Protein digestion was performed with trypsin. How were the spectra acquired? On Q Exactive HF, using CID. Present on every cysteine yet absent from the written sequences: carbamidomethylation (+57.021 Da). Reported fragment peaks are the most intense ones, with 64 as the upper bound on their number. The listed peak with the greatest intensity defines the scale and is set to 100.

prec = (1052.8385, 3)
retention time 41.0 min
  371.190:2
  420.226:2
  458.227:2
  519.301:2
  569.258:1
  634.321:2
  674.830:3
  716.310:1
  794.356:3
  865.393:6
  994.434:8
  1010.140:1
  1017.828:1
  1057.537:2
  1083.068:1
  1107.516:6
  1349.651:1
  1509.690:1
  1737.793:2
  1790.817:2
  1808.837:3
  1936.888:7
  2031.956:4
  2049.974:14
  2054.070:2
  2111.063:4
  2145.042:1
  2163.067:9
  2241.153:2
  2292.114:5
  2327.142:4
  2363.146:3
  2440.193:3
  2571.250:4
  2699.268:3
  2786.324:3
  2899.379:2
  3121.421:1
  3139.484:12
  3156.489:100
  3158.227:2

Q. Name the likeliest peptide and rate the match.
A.
* GAELSEENSEGGLHVDLAQIIEACDVCLK (very strong)

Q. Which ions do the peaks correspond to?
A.
371.190: b(4)
420.226: y(3)
458.227: b(5)
519.301: y(4)
569.258: b(6)-H2O
634.321: y(5)
674.830: y(11)^2
716.310: b(7)
794.356: y(6)
865.393: y(7)
994.434: y(8)
1107.516: y(9)
1509.690: b(15)
1737.793: b(17)
1790.817: b(18)-H2O
1808.837: b(18)
1936.888: b(19)
2031.956: b(20)-H2O
2049.974: b(20)
2054.070: y(18)
2111.063: y(19)
2145.042: b(21)-H2O
2163.067: b(21)
2292.114: b(22)
2327.142: y(21)
2363.146: b(23)
2699.268: y(24)
2786.324: y(25)
2899.379: y(26)
3156.489: precursor

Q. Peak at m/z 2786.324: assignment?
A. The signal at m/z 2786.324 corresponds to y(25), namely the last 25 residues (SEENSEGGLHVDLAQIIEACDVCLK), charge 1+.